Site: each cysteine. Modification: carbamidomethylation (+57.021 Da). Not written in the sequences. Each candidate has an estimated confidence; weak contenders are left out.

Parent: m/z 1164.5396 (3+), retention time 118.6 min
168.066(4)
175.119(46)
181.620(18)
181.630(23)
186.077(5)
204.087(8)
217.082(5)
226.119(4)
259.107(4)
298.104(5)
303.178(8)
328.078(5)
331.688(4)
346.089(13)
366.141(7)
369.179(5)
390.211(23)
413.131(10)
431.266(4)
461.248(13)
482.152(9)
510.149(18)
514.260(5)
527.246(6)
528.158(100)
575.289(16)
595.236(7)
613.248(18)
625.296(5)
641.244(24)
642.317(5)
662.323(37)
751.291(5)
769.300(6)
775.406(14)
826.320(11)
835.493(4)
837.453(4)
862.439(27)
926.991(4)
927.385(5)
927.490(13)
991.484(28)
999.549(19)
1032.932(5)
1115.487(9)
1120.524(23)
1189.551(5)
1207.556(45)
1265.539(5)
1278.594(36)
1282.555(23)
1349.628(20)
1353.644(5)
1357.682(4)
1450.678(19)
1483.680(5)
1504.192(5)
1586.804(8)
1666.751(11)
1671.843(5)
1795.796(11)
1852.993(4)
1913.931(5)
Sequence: [Gln->pyro-Glu]-QADDDIQGTQNLLTSIESETAASEESLSNASQR - very strong
Modifications: cyclisation to pyroglutamate on the N-terminus; Calculated mass: 3490.5819 Da; Precursor error: +4.3 ppm; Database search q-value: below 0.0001; Order not shown by the fragments: Q1-D3, T9-L12, L13-I16, S18-E19
Identified fragments: 175.119 y1 | 217.082 internal-ES | 298.104 b3 | 303.178 y2 | 346.089 internal-DDD | 390.211 y3 | 413.131 b4 | 461.248 y4 | 510.149 b5-18 | 528.158 b5 | 575.289 y5 | 613.248 a6 | 641.244 b6 | 662.323 y6 | 751.291 b7-18 | 769.300 b7 | 775.406 y7 | 826.320 b8 | 862.439 y8 | 991.484 y9 | 1120.524 y10 | 1189.551 y11-18 | 1207.556 y11 | 1265.539 b12-17 | 1278.594 y12 | 1282.555 b12 | 1349.628 y13 | 1353.644 y26-17^2 | 1450.678 y14 | 1666.751 y16 | 1795.796 y17

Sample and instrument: Organism(s): Cricetulus griseus. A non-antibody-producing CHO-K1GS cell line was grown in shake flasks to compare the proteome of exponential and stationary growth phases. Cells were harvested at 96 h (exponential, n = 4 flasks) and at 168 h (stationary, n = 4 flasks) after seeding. Proteins were proteolysed with trypsin. Acquisition details: instrument Orbitrap Eclipse, fragmentation HCD.